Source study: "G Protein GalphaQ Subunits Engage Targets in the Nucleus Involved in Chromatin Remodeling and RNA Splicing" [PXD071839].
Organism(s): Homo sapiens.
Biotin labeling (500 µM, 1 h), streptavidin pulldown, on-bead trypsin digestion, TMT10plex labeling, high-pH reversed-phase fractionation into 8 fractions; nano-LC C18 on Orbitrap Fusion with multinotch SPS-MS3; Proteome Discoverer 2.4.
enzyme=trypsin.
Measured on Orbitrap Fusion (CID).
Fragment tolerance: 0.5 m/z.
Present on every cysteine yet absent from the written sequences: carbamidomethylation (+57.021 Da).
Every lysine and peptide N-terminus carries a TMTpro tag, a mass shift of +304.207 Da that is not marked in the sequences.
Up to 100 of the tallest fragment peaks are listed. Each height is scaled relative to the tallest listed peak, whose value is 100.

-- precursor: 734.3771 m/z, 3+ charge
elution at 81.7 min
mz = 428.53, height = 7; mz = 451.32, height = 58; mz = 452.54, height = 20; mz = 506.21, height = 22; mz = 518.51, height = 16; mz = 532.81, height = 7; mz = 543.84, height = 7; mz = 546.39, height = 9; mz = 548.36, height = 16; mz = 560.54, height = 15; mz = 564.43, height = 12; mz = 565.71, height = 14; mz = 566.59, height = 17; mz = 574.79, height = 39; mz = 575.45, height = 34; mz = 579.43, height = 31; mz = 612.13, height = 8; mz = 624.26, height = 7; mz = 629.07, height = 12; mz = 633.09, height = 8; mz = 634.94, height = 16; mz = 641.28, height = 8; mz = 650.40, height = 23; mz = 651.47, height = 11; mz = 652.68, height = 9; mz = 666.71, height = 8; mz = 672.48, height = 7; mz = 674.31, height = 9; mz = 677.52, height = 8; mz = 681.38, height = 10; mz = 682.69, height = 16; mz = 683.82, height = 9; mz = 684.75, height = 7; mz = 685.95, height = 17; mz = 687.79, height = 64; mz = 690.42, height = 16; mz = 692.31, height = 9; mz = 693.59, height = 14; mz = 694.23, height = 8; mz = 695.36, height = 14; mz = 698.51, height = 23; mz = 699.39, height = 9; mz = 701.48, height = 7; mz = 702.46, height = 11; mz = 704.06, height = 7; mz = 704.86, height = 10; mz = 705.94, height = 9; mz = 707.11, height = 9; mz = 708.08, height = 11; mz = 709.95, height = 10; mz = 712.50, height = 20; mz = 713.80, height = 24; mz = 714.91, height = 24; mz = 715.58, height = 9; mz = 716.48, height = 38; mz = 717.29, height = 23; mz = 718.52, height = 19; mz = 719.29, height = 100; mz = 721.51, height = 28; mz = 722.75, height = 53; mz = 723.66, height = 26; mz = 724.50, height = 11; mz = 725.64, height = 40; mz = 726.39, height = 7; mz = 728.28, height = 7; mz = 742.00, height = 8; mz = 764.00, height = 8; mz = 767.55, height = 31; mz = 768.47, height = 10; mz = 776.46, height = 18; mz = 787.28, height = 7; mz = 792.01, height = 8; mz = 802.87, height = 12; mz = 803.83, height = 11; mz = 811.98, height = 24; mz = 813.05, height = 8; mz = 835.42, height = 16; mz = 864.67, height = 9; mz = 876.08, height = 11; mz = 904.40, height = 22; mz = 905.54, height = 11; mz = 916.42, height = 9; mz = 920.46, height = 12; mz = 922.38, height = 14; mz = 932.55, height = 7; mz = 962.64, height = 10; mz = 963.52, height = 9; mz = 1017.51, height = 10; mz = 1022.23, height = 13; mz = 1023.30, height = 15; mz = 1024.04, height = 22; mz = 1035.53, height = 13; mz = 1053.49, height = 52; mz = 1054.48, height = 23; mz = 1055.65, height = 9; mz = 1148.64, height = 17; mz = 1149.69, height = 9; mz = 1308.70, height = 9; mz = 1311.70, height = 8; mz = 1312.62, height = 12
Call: N[Deamidated]TDQASMPDNTAAQK (confidence 70%); else NTDQ[Deamidated]ASMPDNTAAQK (confidence 30%)
The peaks do not settle the modification site.
Measured neutral mass: 2200.109 Da
Ion assignments (best match): y11²⁺ at 719.29 | y1 at 451.32 | b7 at 1053.49 | y8²⁺ at 574.79 | y2 at 579.43 | b12-H2O²⁺ at 767.55 | y4 at 721.51 | b13²⁺ at 811.98 | y3 at 650.40 | b7 13C at 1054.48 | b6-H2O at 904.40 | b12²⁺ at 776.46 | y8 at 1148.64 | b5 at 835.42 | b10²⁺ at 690.42 | b6 at 922.38 | b14²⁺ at 876.08 | y3 13C at 651.47 | b6-H2O 13C at 905.54 | y8 13C at 1149.69 | b9-H2O²⁺ at 624.26